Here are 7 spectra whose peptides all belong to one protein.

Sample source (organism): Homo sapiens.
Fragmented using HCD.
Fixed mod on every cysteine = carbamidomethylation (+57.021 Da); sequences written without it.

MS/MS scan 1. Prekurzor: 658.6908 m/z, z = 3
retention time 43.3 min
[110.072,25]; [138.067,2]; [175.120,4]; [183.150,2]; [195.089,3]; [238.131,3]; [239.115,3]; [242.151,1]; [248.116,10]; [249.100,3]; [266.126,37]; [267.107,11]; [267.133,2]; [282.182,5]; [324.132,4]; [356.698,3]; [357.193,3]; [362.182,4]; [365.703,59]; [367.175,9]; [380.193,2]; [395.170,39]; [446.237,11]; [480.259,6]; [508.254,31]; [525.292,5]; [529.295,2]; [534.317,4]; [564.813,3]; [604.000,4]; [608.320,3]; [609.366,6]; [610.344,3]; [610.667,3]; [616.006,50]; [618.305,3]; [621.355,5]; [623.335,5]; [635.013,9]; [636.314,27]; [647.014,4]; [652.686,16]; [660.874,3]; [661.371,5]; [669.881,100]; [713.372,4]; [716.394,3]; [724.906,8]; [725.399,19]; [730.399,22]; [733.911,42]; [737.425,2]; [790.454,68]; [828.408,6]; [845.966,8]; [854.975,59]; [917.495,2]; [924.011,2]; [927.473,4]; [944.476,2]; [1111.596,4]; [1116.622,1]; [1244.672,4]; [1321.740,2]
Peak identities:
- y12++, 669.88
- y14++, 790.45
- y6++, 365.70
- y15++, 854.98
- y16+++, 616.01
- y13++, 733.91
- b4, 395.17
- b3, 266.13
- b5, 508.25
- b6, 636.31
- H immonium, 110.07
- y6, 730.40
- y13-NH3++, 725.40
- precursor-H2O+++, 652.69
- y4, 446.24
- b3-H2O, 248.12
- y17+++, 635.01
- a4, 367.18
- y13-H2O++, 724.91
- y15-H2O++, 845.97
- int. PLAIVD, 609.37
- a5, 480.26
- y7-NH3, 828.41
- int. PLA, 282.18
- y12-NH3++, 661.37
- y11++, 621.36
- y1, 175.12
- b12, 1244.67
- y8-NH3, 927.47
- int. GHE, 324.13
- y6-NH3, 713.37
- int. HEL-H2O, 362.18
- y10-NH3, 1111.60
- y12-H2O++, 660.87
- y6-H2O++, 356.70
- b6-H2O, 618.31
- a3, 238.13
- y6-NH3++, 357.19
- int. GH, 195.09
- y10++, 564.81
- a6, 608.32
- int. HEL, 380.19
- y12-NH3, 1321.74
- b9, 917.50
- y9++, 529.30
- int. LQ, 242.15
Call: AGHELQPLAIVDQRPSSR
Estimated confidence: firm, 99%
Could also be: none found

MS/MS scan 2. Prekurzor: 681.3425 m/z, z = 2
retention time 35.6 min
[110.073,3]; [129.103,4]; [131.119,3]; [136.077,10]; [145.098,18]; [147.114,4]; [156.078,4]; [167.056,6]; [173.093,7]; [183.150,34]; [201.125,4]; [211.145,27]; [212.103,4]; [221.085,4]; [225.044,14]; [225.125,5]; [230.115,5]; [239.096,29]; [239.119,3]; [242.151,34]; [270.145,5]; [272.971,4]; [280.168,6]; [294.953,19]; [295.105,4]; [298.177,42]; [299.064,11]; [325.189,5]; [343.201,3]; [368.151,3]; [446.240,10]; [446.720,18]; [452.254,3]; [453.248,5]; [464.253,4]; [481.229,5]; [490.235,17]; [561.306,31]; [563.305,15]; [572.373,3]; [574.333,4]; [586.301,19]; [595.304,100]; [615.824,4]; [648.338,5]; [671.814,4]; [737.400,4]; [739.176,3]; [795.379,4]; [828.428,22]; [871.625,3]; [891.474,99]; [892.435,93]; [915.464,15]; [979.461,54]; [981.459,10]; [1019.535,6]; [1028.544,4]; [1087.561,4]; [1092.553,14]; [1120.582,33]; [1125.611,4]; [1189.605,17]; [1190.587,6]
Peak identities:
- y11++, 595.30
- y8, 892.44
- y9, 979.46
- int. PLS, 298.18
- int. PL-CO, 183.15
- a3, 242.15
- y5, 561.31
- int. PL, 211.15
- y8-CH4SO, 828.43
- y11-H2O++, 586.30
- y8++, 446.72
- a2, 145.10
- y9++, 490.24
- y11, 1189.61
- y9-CH4SO, 915.46
- y11-CH4SO++, 563.31
- y10, 1092.55
- Y immonium, 136.08
- y4-H2O, 446.24
- b2, 173.09
- int. PLS-H2O, 280.17
- y6, 648.34
- y9-H2O++, 481.23
- b3, 270.15
- y7, 795.38
- y10-CH4SO, 1028.54
- y1-H2O, 129.10
- int. LS, 201.13
- y4, 464.25
- y1, 147.11
- b5-H2O, 452.25
Call: TAPLSPM(+15.99)SPPGYK
Estimated confidence: firm, 99%
Could also be: none found

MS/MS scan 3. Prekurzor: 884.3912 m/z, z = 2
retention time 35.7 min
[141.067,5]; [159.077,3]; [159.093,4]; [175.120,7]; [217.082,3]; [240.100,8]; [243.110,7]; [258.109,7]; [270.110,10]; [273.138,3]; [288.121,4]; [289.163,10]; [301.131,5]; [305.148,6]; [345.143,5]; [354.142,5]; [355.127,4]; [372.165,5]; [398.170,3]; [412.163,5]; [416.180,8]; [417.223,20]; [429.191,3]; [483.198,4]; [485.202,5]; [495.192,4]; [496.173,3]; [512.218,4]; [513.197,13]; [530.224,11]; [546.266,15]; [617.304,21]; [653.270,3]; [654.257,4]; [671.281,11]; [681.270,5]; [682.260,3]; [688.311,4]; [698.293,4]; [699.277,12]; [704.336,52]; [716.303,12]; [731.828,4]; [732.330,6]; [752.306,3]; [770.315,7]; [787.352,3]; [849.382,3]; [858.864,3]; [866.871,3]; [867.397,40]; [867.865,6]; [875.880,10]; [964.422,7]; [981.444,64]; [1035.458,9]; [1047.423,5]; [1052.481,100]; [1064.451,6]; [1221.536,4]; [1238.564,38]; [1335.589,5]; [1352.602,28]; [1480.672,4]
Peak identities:
- y9, 1052.48
- y8, 981.44
- y6, 704.34
- y7, 867.40
- y10, 1238.56
- y11, 1352.60
- y5, 617.30
- y3, 417.22
- y4, 546.27
- b5-NH3, 513.20
- b6-NH3, 699.28
- b6, 716.30
- b5, 530.22
- precursor-NH3++, 875.88
- b3-H2O, 270.11
- y2, 289.16
- y9-NH3, 1035.46
- int. EQ-H2O, 240.10
- b4, 416.18
- b7-NH3, 770.32
- y8-NH3, 964.42
- int. QN, 243.11
- y1, 175.12
- int. EQ, 258.11
- b9, 1064.45
- y12-NH3++, 732.33
- int. SEQ, 345.14
- b2-H2O, 141.07
- y11-NH3, 1335.59
- b9-NH3, 1047.42
- int. NW, 301.13
- a6, 688.31
- y12-H2O++, 731.83
- b6-H2O, 698.29
- b5-H2O, 512.22
- b3, 288.12
- W immonium, 159.09
- y12, 1480.67
- y10-NH3, 1221.54
- b4-H2O, 398.17
- int. NW-CO, 273.14
- b2, 159.08
- int. SE, 217.08
- int. QNW, 429.19
Call: ASEQNWANYSAEQNR
Estimated confidence: firm, 99%
Could also be: none found

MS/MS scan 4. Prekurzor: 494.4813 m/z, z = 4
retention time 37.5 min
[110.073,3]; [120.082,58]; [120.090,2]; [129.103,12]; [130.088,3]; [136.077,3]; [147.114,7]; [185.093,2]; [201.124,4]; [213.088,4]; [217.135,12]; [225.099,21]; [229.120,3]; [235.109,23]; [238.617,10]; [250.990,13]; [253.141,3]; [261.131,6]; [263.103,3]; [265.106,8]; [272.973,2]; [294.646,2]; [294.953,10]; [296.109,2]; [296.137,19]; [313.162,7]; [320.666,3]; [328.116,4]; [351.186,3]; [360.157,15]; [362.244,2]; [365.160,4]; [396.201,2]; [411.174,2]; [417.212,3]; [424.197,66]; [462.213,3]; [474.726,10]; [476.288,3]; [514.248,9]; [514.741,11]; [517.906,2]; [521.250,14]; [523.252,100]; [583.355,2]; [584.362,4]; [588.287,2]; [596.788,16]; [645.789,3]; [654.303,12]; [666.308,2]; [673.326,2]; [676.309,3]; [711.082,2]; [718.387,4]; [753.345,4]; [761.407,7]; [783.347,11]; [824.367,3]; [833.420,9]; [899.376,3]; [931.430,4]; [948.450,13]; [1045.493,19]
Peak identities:
- y9++, 523.25
- b4, 424.20
- F immonium, 120.08
- int. FD-CO, 235.11
- b2, 225.10
- y9, 1045.49
- b3, 296.14
- y10++, 596.79
- int. PFD, 360.16
- b5, 521.25
- y8, 948.45
- y1-H2O, 129.10
- y11++, 654.30
- y9-NH3++, 514.74
- b7, 783.35
- y8++, 474.73
- y7, 833.42
- y9-H2O++, 514.25
- y1, 147.11
- b5++, 261.13
- y6, 718.39
- int. PD, 213.09
- int. PDD, 328.12
- y8-NH3, 931.43
- y4, 476.29
- y1-NH3, 130.09
- y6-NH3++, 351.19
- y11-NH3++, 645.79
- y7++, 417.21
- H immonium, 110.07
- int. FD, 263.10
- a4, 396.20
- y13+++, 517.91
- int. PD-CO, 185.09
- y3, 362.24
Call: SHAQPFDFPDDNQNSKK
Estimated confidence: firm, 99%
Could also be: none found

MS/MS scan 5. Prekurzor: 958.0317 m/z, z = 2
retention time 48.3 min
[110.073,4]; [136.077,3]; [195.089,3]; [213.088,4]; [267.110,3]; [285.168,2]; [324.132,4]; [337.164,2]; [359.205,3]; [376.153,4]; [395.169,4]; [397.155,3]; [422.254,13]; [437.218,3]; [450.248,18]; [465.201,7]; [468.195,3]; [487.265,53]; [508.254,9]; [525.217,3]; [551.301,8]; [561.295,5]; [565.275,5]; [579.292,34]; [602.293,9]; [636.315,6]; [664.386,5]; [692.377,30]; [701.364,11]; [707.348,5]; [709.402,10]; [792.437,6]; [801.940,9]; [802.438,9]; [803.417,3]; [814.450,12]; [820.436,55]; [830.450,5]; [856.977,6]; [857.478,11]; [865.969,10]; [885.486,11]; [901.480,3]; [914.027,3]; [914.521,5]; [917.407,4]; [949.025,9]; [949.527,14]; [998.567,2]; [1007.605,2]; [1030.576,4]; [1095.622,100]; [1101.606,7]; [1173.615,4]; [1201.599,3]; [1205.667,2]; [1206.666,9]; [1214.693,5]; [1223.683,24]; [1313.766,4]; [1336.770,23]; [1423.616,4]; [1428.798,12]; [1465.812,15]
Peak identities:
- y10, 1095.62
- b8, 820.44
- y4, 487.27
- b6, 579.29
- b7, 692.38
- y11, 1223.68
- y12, 1336.77
- b5, 450.25
- y13, 1465.81
- precursor-H2O++ 13C, 949.53
- a5, 422.25
- y7, 814.45
- b14, 1428.80
- b16++ 13C, 857.48
- y6, 701.36
- y8, 885.49
- y16++, 865.97
- y14++ 13C, 802.44
- int. HELQ, 508.25
- y5, 602.29
- precursor-H2O++, 949.03
- y11-NH3, 1206.67
- y14++, 801.94
- a6, 551.30
- b11, 1101.61
- b16++, 856.98
- a8, 792.44
- b12, 1214.69
- y15++, 830.45
- a7, 664.39
- H immonium, 110.07
- b10, 1030.58
- b13, 1313.77
- int. AGHE, 395.17
- int. GHE, 324.13
- y17++, 901.48
- b8-NH3, 803.42
- y3, 359.21
- int. GHEL, 437.22
- int. HE, 267.11
- int. GH, 195.09
- y9, 998.57
- int. QR, 285.17
- y11-H2O, 1205.67
- int. AAGH, 337.16
Call: LAAGHELQPLAIVDQRPS
Estimated confidence: firm, 99%
Could also be: none found

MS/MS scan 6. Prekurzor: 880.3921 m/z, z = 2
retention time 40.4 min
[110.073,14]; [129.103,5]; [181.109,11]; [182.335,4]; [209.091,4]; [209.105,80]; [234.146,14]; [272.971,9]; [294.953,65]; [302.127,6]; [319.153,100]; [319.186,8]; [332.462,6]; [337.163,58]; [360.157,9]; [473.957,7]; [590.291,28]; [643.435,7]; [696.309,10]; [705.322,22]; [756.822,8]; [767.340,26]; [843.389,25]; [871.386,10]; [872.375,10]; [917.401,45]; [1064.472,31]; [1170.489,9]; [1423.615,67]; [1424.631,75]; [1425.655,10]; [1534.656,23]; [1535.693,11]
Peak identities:
- b3-H2O, 319.15
- b2, 209.11
- y12, 1423.62
- b3, 337.16
- y8, 917.40
- y9, 1064.47
- y5, 590.29
- y13-H2O++, 767.34
- b7, 843.39
- y13-NH3, 1534.66
- y6, 705.32
- H immonium, 110.07
- y2, 234.15
- a2, 181.11
- b6, 696.31
- precursor-H2O++, 871.39
- int. PFD, 360.16
- b10, 1170.49
- y1-H2O, 129.10
Call: HAQPFDFPDDNQNSK
Estimated confidence: firm, 99%
Could also be: none found

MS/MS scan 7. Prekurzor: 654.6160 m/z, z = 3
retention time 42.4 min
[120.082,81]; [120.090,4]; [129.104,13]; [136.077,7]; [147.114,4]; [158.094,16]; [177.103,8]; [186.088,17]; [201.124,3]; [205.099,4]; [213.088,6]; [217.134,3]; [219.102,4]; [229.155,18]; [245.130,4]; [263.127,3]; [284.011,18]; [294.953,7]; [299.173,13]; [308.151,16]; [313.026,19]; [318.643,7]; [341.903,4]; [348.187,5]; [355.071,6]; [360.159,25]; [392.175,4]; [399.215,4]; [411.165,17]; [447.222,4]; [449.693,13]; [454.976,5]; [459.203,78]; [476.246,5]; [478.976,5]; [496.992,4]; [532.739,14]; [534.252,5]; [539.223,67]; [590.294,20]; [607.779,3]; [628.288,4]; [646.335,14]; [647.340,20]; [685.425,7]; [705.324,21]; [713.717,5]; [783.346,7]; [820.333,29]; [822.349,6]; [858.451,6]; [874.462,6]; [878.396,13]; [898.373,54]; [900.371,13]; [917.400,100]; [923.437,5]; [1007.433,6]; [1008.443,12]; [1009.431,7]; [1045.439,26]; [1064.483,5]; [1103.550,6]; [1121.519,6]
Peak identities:
- y8, 917.40
- F immonium, 120.08
- y8++, 459.20
- b5, 539.22
- b8, 898.37
- y7, 820.33
- b9, 1045.44
- int. PFD, 360.16
- y6, 705.32
- y5, 590.29
- b4, 411.17
- y9++, 532.74
- y1-H2O, 129.10
- b8++, 449.69
- y8-NH3, 900.37
- b6++, 318.64
- b7, 783.35
- int. PD, 213.09
- y9, 1064.48
- y4, 476.25
- y3, 348.19
- b7++, 392.18
- y1, 147.11
- int. PF, 245.13
- int. PF-CO, 217.13
Call: N(+0.98)SHAQPFDFPDDNQNSK
Estimated confidence: firm, 98%
Could also be: none found

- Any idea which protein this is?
  Gap junction alpha-1 protein (GJA1, P17302).

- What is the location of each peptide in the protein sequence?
  TAPLSPMSPPGYK (275-287), ASEQNWANYSAEQNR (305-319), NSHAQPFDFPDDNQNSK (329-345), SHAQPFDFPDDNQNSKK (330-346), HAQPFDFPDDNQNSK (331-345), LAAGHELQPLAIVDQRPS (347-364), AGHELQPLAIVDQRPSSR (349-366).

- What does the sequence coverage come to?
  In residues: 66 of 382, or 17%.